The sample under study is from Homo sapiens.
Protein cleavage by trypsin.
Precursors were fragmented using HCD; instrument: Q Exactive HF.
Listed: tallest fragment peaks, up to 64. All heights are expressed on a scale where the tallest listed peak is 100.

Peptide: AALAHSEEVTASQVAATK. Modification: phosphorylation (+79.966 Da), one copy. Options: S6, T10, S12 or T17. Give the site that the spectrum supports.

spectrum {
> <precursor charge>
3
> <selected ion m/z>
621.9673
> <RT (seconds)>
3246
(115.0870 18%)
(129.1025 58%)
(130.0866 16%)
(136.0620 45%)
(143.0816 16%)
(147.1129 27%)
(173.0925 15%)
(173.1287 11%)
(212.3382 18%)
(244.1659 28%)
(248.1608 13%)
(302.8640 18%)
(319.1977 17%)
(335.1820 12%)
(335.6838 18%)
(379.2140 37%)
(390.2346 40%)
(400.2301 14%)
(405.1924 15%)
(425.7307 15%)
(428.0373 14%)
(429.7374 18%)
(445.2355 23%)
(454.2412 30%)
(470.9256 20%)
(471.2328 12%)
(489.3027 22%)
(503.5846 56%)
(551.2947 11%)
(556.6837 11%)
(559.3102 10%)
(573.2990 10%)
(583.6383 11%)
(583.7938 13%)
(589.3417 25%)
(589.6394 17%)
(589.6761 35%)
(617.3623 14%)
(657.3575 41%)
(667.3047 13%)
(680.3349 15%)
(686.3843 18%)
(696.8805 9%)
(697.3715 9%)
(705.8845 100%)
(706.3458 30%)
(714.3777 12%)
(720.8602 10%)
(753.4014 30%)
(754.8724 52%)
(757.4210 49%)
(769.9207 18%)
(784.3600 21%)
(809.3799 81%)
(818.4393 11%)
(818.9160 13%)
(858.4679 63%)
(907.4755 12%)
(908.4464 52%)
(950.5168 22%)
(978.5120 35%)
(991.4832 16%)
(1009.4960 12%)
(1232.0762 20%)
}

The site is S12: AALAHSEEVTAS(+79.97)QVAATK. S12 fits y7 at 784.3600 and b10 at 1009.4960; the alternative, T10, fails to. The site that agrees with y3 at 319.1977, y4 at 390.2346 and y5 at 489.3027 is S12 and not T17. Agreement with y7 at 784.3600, b8 at 809.3799 and b9 at 908.4464 is found for S12 but not for S6.

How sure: 0.99
Ions assigned: b8 = 809.3799; y9-H3PO4 = 858.4679; y1-H2O = 129.1025; b9 = 908.4464; y8-H3PO4 = 757.4210; y4 = 390.2346; y8-H3PO4++ = 379.2140; y1 = 147.1129; y5 = 489.3027; y7 = 784.3600; y9-H3PO4++ = 429.7374; y7-H3PO4 = 686.3843; a2 = 115.0870; y3 = 319.1977; b2 = 143.0816; b10-H2O = 991.4832; y1-NH3 = 130.0866; b8++ = 405.1924; b7 = 680.3349; y6 = 617.3623; y2 = 248.1608; b10 = 1009.4960; b6 = 551.2947